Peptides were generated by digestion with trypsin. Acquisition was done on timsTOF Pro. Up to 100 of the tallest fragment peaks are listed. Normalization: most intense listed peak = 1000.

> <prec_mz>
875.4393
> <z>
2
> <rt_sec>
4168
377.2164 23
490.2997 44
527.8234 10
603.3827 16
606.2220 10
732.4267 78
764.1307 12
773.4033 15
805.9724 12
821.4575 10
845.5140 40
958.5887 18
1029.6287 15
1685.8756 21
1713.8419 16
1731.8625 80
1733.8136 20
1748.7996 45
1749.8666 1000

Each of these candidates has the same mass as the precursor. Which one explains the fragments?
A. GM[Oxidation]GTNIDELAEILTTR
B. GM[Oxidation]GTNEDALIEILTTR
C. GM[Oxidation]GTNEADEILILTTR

Option B: GM[Oxidation]GTNEDALIEILTTR. b and y ions matched to peaks: 5 for A, 9 for B and 6 for C.

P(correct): 99%
Peak annotations: [(377.2164, "y3"), (490.2997, "y4"), (603.3827, "y5"), (606.2220, "b6"), (732.4267, "y6"), (773.4033, "y14^2+"), (845.5140, "y7"), (958.5887, "y8"), (1029.6287, "y9"), (1749.8666, "parent")]